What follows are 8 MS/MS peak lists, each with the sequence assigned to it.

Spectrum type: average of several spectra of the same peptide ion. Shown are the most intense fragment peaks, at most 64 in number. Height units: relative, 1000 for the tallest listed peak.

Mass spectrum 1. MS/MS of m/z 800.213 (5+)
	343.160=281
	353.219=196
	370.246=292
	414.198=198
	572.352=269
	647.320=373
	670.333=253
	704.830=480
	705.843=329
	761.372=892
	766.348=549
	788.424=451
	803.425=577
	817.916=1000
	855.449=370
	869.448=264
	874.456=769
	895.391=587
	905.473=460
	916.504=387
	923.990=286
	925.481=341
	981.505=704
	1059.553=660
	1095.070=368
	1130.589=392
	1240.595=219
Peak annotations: y5 (572.35), y7 +SE (788.42), y8 +H (925.48), y12^2 (647.32), y13^2 +D (704.83), y14^2 +I (761.37), y15^2 +L (817.92), y16^2 +L (874.46), y17^2 +V (923.99), y18^2 +D (981.51), y20^2 +GV (1059.55), y21^2 +A (1095.07), y22^2 +A (1130.59), b14 (1240.60), b15^2 +V (670.33), b19^2 (869.45), int AGVD (343.16)
Matches:
1. VGAAVGAGAGN[Deamidated]EERVDALVAAGVDVLLIDSSHGHSEGVLQR: 90%
Formula: C169H278N52O60; Share of listed intensity explained: 67%; From protein: Inosine-5'-monophosphate dehydrogenase (guaB, P0ADG7); Residues the ladder does not order: V1-R14, D16-V19, G22-V23, S30-G33, S35-E36, G37-R41

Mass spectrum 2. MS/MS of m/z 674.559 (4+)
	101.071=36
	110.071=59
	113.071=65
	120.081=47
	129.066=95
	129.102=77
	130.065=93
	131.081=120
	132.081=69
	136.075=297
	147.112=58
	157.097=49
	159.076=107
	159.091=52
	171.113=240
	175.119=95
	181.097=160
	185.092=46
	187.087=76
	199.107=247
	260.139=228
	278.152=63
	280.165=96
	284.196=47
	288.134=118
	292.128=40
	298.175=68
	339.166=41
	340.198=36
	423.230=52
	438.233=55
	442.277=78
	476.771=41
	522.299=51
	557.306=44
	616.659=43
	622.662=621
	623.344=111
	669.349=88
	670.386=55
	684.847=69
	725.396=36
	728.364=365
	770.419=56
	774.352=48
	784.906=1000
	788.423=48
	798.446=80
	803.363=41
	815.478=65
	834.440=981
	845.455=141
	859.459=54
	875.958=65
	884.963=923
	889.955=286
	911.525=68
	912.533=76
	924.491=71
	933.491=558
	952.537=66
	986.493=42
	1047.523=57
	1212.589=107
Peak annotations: y1 +K (147.11), y2 +M (278.15), y7 (845.46), y7^2 (423.23), y18^3 (774.35), y19^3 +S (803.36), b2 +TW (288.13), y1-H2O (129.10), a2 (260.14), imm H (110.07), imm Y (136.08), imm W (159.09)
Matches:
1. TWSPYLNHEWDEEYPNKVEMK: 90%
Formula: C123H171N29O38S; Share of listed intensity explained: 13%; From protein: 2-oxoglutarate dehydrogenase E1 component (sucA, P0AFG3); Residues the ladder does not order: T1-W2, P4-Y14, P15-E19

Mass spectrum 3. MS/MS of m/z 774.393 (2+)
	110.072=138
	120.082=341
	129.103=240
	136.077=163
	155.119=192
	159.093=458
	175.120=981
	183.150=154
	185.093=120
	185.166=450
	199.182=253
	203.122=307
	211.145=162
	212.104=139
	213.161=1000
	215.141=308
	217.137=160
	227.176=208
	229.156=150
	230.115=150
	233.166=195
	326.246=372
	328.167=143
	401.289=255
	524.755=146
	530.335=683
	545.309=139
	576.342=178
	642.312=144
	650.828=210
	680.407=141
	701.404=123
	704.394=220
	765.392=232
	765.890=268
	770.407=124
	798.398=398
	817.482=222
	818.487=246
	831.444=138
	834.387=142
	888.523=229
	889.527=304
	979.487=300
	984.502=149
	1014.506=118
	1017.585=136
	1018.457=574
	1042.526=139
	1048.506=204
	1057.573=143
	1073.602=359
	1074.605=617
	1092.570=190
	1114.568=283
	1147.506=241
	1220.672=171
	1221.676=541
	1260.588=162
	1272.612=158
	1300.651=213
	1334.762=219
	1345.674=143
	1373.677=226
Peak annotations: y1 +R (175.12), y3 +LL (401.29), y4 +E (530.34), y6 +WD (831.44), b8 (1018.46), b9 +E (1147.51), b10 +L (1260.59), b11 +L (1373.68), y9-NH3 (1114.57), y10-NH3 (1300.65), y10-NH3^2 (650.83), a2 (203.12), a11 (1345.67), p-H2O^2 (765.39), p-NH3^2 (765.89), imm W (159.09)
Matches:
1. VMWGSRWDELLR: 99%
Formula: C70H106N20O18S; Share of listed intensity explained: 32%; From protein: Pyruvate dehydrogenase E1 component (aceE, P0AFG8); Residues the ladder does not order: V1-R6, W7-D8

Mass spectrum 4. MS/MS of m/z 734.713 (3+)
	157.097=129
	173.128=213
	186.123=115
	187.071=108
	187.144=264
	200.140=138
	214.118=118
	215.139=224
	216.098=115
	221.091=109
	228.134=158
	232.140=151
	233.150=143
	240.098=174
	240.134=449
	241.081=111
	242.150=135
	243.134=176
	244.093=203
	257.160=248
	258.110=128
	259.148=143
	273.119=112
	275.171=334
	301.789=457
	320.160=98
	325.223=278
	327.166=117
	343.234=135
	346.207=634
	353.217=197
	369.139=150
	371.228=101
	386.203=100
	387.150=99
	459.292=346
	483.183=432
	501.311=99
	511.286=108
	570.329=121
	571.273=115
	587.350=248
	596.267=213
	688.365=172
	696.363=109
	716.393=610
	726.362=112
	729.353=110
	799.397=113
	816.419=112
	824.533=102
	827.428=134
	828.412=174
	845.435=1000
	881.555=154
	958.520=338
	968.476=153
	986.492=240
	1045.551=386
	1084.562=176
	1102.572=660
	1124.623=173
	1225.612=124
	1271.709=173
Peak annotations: y2 +QK (275.17), y3 +A (346.21), y4 +L (459.29), y5 +Q (587.35), y6 +E (716.39), y7 +E (845.44), y8 +L (958.52), y9 +S (1045.55), y10 +G (1102.57), b2 +VG (157.10), b4 +TI (371.23), y2-H2O (257.16), y5-NH3 (570.33), y7-H2O (827.43), y7-NH3 (828.41), y10-H2O (1084.56), b3-H2O (240.13), b4-H2O (353.22), b6-H2O (511.29), b8-H2O (696.36), a4 (343.23), int TI-CO (187.14), int TI (215.14), int EQ-H2O (240.10), int QL (242.15), int LE (243.13), int EQ (258.11), int SAN (273.12), int EEQ-H2O (369.14), int ISAN (386.20), int EEQ (387.15)
Matches:
1. VGTISANAGTN[Deamidated]LGSLEEQLAQK: 85%
2. VGTISAN[Deamidated]AGTNLGSLEEQLAQK: 15%
The doubt is over which residue is modified.
Formula: C92H156N26O36; Share of listed intensity explained: 60%; From protein: Multiple stress resistance protein BhsA (bhsA, P0AB40); Residues the ladder does not order: V1-G2, T3-I4, S5-L12, Q21-K22

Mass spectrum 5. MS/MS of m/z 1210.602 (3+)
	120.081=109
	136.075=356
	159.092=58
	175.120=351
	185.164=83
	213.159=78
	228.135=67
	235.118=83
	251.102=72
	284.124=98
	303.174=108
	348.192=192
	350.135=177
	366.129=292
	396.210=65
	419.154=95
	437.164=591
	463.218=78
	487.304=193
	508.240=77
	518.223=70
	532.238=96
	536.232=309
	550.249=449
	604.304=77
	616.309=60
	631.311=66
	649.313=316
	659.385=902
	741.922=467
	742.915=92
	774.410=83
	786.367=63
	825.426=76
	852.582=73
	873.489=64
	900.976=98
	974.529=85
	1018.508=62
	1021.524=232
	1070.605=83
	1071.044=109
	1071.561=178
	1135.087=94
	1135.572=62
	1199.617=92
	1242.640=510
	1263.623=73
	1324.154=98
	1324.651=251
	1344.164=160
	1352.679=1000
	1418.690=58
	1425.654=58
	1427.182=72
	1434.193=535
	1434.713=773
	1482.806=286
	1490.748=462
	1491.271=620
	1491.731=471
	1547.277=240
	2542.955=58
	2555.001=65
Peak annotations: y1 +R (175.12), y6 (659.39), y7 +D (774.41), y8 +V (873.49), y14 (1482.81), y14^2 (741.92), y20^2 (1071.56), y21^2 +Q (1135.57), y22^2 +Q (1199.62), y24^2 +YS (1324.65), y26^2 +YG (1434.71), y27^2 +L (1491.27), b5 (536.23), b6 +I (649.31), y25-H2O^2 (1344.16), y26-H2O^2 (1425.65), b3-H2O (284.12), b5-H2O (518.22), b6-H2O (631.31), a5 (508.24), int QV (228.14), int YS (251.10), int YAI (348.19), int DYA (350.14), int SDY (366.13), int SDYA (437.16), int DYAI (463.22), imm Y (136.08)
Matches:
1. VSDYAILYGYSQQVN[Deamidated]QAMDSGLRPVVDSVNAIR: 85%
Formula: C158H249N43O53S; Share of listed intensity explained: 53%; From protein: Uncharacterized protein YiaF (yiaF, P0ADK0); Residues the ladder does not order: V1-A5, Y8-G9, Y10-S11, V14-D19, S20-V25, S28-I32

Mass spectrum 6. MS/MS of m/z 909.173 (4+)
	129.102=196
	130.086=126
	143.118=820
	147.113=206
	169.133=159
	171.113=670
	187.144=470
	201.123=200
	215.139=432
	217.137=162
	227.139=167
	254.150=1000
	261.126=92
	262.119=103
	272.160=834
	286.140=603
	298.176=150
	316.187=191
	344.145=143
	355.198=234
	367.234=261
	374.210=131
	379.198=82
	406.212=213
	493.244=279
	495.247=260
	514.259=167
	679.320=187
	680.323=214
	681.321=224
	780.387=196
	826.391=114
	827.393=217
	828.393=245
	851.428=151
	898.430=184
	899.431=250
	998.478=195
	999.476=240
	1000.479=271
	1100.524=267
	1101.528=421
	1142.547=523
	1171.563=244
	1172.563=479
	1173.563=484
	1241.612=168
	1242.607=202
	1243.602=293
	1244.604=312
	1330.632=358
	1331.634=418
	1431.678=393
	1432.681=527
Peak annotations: y1 +K (147.11), y3 +TM (379.20), y7 (780.39), y8 +A (851.43), y9 +F (998.48), y11 +GS (1142.55), y12 +V (1241.61), b2 +VA (171.11), b3 +D (286.14), b5 +LD (514.26), y1-H2O (129.10), y1-NH3 (130.09), y2-NH3 (261.13), b7-H2O (680.32), b8-H2O (827.39), a2 (143.12), int DLD (344.15), y9 iso1 (999.48), y9 iso2 (1000.48), y12 iso1 (1242.61), y12 iso2 (1243.60), y12 iso3 (1244.60)
Matches:
1. VADLDPSFHDLTEADFQETFNVGSFASGKETMK: 90%
Formula: C160H237N39O56S; Share of listed intensity explained: 38%; From protein: 2-oxoglutarate dehydrogenase E1 component (sucA, P0AFG3); Residues the ladder does not order: V1-A2, L4-D5, P6-N21, G23-S24, S27-E30, T31-M32

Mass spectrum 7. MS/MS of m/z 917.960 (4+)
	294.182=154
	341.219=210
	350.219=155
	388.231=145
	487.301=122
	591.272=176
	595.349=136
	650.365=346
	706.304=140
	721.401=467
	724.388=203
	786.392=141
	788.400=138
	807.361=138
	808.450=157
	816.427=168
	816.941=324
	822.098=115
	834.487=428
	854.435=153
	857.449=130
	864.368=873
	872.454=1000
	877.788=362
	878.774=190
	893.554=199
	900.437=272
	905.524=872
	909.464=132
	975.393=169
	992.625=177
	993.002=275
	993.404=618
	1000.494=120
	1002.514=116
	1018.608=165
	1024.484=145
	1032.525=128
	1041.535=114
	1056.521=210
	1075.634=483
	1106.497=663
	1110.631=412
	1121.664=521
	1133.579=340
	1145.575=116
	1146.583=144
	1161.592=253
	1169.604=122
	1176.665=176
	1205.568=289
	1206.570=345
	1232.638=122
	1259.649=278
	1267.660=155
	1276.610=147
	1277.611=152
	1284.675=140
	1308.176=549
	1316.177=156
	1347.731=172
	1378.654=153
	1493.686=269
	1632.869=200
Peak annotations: y5 (591.27), y6 +D (706.30), y7 +T (807.36), y8 +G (864.37), y9 +E (993.40), y10 +L (1106.50), y11 +V (1205.57), y12 +A (1276.61), b3 +VLH (350.22), b10 (1145.58), b15^2 (854.44), b18^2 +KN[Deamidated]L (1032.53), b20^2 +LD (1146.58), b22^2 +TA (1232.64), b22^3 (822.10), y9-H2O (975.39), b16-H2O^2 (909.46), y11 iso1 (1206.57), y12 iso1 (1277.61)
Matches:
1. VLHSAWLNSHYQTGLKN[Deamidated]LLDTAVLEGTDEESAR: 85%
Formula: C160H250N44O55; Share of listed intensity explained: 29%; From protein: Magnesium-transporting ATPase, P-type 1 (mgtA, P0ABB8); Residues the ladder does not order: V1-H3, S4-H10, Y11-L15, K16-L18, L19-D20, E29-R33

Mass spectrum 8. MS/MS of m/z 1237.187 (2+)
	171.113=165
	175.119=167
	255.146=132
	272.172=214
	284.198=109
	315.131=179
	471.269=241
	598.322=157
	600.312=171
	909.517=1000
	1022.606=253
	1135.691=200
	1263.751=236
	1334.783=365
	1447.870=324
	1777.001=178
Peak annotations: y1 +R (175.12), y2 +P (272.17), y4 +AQ (471.27), y5 +E (600.31), y8 +PLV (909.52), y9 +I (1022.61), y10 +L (1135.69), y11 +Q (1263.75), y12 +A (1334.78), y13 +L (1447.87), y16 +DDV (1777.00), b2 +VA (171.11), b3 +I (284.20), b6 +QAD (598.32), y2-NH3 (255.15), int QAD (315.13)
Matches:
1. VAIQADVDDVLAQLIPLVEAQPR: 99%
Formula: C110H185N29O35; Share of listed intensity explained: 100%; From protein: Acetolactate synthase isozyme 1 large subunit (ilvB, P08142); Residues the ladder does not order: V1-A2, Q4-D6, D8-V10, P16-V18, A20-Q21

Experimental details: The sample originates from Escherichia coli. Fragmentation by HCD.